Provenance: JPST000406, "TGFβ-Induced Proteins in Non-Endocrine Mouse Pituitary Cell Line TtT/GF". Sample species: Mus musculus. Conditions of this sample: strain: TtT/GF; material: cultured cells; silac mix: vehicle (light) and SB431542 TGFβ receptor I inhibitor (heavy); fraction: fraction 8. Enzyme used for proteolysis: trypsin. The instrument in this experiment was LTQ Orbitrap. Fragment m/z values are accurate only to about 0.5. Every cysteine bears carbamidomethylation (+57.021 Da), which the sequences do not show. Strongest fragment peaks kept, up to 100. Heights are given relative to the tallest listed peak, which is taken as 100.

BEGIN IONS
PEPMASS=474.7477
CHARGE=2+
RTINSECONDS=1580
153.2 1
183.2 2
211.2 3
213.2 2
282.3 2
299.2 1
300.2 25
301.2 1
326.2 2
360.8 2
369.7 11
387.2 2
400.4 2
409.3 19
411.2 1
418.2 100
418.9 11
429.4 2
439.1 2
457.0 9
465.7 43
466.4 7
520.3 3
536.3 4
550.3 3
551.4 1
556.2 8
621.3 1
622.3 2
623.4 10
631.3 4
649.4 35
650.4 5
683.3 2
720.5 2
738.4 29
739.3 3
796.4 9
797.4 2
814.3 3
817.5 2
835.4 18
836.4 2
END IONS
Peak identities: {"418.2": "y7^2+", "465.7": "prec-H2O^2+", "649.4": "b6", "738.4": "y6", "300.2": "y2", "409.3": "y7-H2O^2+", "835.4": "y7", "369.7": "y6^2+", "623.4": "y5", "796.4": "b7", "650.4": "b6 isotope", "631.3": "b6-H2O", "739.3": "y6 isotope", "520.3": "b5", "211.2": "b2", "817.5": "y7-H2O", "836.4": "y7 isotope", "282.3": "y2-H2O", "326.2": "b3", "797.4": "b7 isotope"}
Proposed peptide: LPDGHEFK[Label:13C(6)] (confidence 99%)
Mods: a heavy SILAC label on K8; Molecular formula: C37[13C]6H63N11O13; Theoretical neutral mass: 947.4808 Da; Mass error: +0.0 ppm; Matched intensity: 82%; From protein: Galectin-1 (Lgals1, P16045); Organism: Mus musculus